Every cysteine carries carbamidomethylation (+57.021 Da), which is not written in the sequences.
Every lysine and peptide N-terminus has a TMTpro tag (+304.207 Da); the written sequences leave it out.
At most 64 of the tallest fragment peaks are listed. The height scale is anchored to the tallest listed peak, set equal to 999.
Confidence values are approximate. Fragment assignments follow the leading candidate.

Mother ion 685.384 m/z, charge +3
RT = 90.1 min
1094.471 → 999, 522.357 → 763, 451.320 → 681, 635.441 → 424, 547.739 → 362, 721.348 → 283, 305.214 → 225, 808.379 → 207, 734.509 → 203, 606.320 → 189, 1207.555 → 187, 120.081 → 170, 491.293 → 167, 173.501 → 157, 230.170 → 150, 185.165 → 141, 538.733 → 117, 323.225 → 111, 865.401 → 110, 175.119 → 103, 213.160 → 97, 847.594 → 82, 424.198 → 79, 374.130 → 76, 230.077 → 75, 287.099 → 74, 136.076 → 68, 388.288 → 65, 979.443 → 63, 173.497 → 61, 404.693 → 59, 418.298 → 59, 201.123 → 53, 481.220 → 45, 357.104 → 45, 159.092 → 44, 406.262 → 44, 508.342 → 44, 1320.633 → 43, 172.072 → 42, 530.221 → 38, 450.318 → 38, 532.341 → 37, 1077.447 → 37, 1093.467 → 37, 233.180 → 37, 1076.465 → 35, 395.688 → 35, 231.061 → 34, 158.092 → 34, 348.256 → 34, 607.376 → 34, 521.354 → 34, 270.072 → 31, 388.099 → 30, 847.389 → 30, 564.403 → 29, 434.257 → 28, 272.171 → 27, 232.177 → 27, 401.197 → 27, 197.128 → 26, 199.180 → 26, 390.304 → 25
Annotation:
Imm-W	159.092
int(GN)	172.072
int(IV-CO)	185.165
int(IV)	213.160
int(ND)	230.077
int(DD)	231.061
int(GND)	287.099
whole tag	305.214
int(DSGN)	374.130
y1+	451.320
b1+	491.293
y2+	522.357
b2+	606.320
y3+	635.441
b3+	721.348
y4+	734.509
b4+	808.379
b5-H2O+	847.389
y5+	847.594
b5+	865.401
b6+	979.443
b7-H2O+	1076.465
b7-NH3+	1077.447
b7+	1094.471
b8+	1207.555
b9+	1320.633
Likeliest peptide: WDDSGNDIIVLAK, confident
Molecular formula: C80[13C]14H150N18[15N]4O28
Calculated monoisotopic mass: 2053.1341 Da
Intensity explained: 69%
Bonds covered: 12 of 12
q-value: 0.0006
Observed mass: 2053.130 Da

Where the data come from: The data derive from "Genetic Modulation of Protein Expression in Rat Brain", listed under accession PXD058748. The sample was sourced from Rattus norvegicus. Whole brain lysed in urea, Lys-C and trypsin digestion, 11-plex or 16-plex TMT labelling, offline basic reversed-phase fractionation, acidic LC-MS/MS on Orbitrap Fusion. Sample details: material: whole brain. Digest: trypsin. These are HCD spectra acquired on Orbitrap Fusion.